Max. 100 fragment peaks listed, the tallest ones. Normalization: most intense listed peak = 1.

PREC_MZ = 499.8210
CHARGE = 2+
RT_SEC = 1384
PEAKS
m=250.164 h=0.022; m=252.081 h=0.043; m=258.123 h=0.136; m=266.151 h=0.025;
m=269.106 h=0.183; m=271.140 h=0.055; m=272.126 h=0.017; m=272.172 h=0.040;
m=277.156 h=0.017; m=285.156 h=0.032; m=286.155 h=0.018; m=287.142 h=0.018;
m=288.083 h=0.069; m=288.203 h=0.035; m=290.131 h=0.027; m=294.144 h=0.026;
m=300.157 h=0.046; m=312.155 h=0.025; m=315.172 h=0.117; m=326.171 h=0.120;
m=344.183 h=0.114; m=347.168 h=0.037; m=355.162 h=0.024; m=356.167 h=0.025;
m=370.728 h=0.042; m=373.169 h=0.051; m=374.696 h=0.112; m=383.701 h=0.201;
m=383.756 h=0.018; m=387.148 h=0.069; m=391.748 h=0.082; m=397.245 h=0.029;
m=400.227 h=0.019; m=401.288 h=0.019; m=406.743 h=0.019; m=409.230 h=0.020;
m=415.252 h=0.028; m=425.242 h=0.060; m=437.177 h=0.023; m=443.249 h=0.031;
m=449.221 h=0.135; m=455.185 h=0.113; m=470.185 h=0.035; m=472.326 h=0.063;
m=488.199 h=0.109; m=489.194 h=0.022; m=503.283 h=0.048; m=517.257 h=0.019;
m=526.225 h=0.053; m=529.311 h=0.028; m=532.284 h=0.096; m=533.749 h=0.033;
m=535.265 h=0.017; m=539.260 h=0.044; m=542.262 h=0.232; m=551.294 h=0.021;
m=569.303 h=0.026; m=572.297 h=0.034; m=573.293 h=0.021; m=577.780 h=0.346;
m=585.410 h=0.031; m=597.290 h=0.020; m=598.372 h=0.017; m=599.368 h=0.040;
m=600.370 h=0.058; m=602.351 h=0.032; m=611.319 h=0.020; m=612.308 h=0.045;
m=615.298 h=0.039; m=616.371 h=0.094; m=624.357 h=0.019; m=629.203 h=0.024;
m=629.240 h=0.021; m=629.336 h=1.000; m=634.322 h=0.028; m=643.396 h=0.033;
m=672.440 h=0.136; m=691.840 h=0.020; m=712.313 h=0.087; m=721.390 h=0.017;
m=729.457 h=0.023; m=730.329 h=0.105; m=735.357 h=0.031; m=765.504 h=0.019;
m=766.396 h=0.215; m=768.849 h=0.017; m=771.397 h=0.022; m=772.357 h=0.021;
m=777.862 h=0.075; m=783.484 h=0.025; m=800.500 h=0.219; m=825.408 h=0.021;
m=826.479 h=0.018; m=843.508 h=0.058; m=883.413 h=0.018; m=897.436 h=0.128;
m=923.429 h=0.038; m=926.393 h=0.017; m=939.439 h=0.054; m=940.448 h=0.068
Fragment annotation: 288.203 -> y2, 391.748 -> y7-H2O 2+, 401.288 -> y3, 472.326 -> y4, 585.410 -> y5, 672.440 -> y6, 800.500 -> y7
Best match: VVQSLAILR
Match probability: 0.90
Other contenders: none found
Elemental formula: C45H83N13O12; Calculated monoisotopic mass: 997.6284 Da; Explained intensity: 9%; Cleavages seen: 6 of 8; Protein: Glutathione S-transferase (MXAN_3623, Q1D6B3); Protein's organism: Myxococcus xanthus; Precursor neutral mass: 997.627 Da
Probably mixed in: IETVGDDIAWMHPGKDGR (4+), giving 344.183 -> b3, 347.168 -> y3, 443.249 -> b4, 532.284 -> y5, 615.298 -> b6, 629.336 -> y6, 730.329 -> b7, 766.396 -> y7, 897.436 -> y8

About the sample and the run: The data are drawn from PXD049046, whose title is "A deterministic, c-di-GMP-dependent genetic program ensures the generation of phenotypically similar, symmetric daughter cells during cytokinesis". Organism(s): Myxococcus xanthus. Cells with biotin 100 µM and cephalexin 35 µg/ml for 4 h; RIPA lysis, streptavidin bead enrichment, on-bead trypsin digest, C18 desalting; nanoLC C18 40 min gradient, Orbitrap Exploris 480, data-dependent acquisition. The sample: material: cells; treatment: biotin 100 µM and cephalexin 35 µg/ml; time: 4 h; medium: 1% CTT liquid medium; extract: streptavidin enrichment of biotinylated proteins, on-bead tryptic digest. The sample was digested using trypsin. Instrument: Orbitrap Exploris 480, HCD.